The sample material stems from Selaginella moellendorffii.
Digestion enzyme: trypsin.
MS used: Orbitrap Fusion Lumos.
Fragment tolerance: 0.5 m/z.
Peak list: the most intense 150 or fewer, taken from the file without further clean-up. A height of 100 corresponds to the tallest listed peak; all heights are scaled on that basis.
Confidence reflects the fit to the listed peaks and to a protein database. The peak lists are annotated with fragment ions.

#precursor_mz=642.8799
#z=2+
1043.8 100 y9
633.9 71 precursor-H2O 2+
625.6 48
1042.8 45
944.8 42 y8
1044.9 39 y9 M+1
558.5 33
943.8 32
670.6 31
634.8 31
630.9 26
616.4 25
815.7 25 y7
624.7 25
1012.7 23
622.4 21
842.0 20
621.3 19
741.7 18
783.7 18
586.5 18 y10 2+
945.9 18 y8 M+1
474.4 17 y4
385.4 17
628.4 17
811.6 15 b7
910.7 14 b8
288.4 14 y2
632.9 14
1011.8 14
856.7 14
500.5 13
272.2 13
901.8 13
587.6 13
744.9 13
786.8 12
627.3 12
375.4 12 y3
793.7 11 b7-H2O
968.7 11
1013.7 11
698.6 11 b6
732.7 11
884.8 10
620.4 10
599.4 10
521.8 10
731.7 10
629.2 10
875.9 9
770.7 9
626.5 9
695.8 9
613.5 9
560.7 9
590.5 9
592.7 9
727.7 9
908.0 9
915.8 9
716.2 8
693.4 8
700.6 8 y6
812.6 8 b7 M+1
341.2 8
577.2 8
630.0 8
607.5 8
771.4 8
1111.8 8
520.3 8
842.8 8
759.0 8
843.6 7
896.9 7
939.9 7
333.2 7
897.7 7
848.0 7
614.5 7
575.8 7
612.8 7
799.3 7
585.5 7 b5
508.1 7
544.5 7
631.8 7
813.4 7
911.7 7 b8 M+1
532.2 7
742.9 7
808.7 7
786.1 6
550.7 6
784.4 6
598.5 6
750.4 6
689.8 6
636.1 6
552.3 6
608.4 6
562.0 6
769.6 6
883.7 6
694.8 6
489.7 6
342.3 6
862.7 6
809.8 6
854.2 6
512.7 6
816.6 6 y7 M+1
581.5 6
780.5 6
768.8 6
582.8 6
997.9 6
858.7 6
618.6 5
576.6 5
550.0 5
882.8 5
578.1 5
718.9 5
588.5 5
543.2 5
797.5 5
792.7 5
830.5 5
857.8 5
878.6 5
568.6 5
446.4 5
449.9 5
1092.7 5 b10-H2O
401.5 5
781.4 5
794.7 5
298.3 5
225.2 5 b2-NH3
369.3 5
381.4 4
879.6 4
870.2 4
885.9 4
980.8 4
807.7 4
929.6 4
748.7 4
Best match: LQVEDLIVSLR 99%
Mods: none | Chemical formula: C57H101N15O18 | Calculated mass: 1283.7449 Da | Precursor mass error: +0.3 ppm | Bonds covered: 9 of 10 | Neutral mass: 1283.745 Da | Order not shown by the fragments: L10-R11